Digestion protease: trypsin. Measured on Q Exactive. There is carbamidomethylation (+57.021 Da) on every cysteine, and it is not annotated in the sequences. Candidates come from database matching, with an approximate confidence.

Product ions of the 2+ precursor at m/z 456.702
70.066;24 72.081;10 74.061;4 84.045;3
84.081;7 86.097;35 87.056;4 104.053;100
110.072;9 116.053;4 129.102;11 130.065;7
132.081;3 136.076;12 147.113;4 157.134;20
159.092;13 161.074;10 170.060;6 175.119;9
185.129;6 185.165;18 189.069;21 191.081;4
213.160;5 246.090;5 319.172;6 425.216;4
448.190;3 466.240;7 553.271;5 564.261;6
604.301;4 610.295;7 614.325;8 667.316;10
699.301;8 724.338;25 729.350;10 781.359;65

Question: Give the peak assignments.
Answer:
| m/z | ion |
|---|---|
| 175.119 | y1+ |
| 319.172 | y3+ |
| 466.240 | y4+ |
| 553.271 | y5+ |
| 610.295 | y6+ |
| 667.316 | y7+ |
| 724.338 | y8+ |
| 781.359 | y9+ |
| 189.069 | b2+ |
| 246.090 | b3+ |
| 161.074 | a2+ |
| 448.190 | prec-NH3++ |
| 104.053 | imm. M |

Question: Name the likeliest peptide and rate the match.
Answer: MGGGGSFGSR
Assignment confidence: very strong

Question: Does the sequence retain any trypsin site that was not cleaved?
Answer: Count: 0.